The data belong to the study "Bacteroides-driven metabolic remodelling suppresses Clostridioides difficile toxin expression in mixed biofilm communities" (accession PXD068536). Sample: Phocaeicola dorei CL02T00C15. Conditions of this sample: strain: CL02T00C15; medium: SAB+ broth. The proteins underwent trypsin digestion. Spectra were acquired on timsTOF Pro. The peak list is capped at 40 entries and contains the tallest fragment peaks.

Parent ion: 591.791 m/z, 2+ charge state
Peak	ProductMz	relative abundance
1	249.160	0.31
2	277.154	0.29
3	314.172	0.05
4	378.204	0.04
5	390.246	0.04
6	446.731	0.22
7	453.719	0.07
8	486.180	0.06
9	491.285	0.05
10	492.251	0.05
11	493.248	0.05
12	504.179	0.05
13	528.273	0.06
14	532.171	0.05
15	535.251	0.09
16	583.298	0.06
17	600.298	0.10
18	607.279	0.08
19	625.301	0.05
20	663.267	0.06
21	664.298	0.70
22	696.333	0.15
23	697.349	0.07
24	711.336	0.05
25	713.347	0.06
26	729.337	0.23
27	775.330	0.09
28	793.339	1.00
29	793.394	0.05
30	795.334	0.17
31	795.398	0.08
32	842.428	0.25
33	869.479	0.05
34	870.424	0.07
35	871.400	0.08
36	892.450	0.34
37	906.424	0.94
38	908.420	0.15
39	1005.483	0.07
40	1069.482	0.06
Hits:
1) LYIEGDM[Oxidation]TPK (prob. 0.99)
Elemental formula: C52H83N11O18S; Theoretical neutral mass: 1181.5638 Da; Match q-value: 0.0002; Stretches of unproven order: M7-K10
Peak labels: 492.251 [y4], 607.279 [y5 +D], 664.298 [y6 +G], 793.339 [y7 +E], 906.424 [y8 +I], 453.719 [y8^2+], 1069.482 [y9 +Y], 535.251 [y9^2+], 277.154 [b2 +LY], 390.246 [b3 +I], 600.298 [y6-CH4SO], 775.330 [y7-H2O], 842.428 [y8-CH4SO], 249.160 [a2]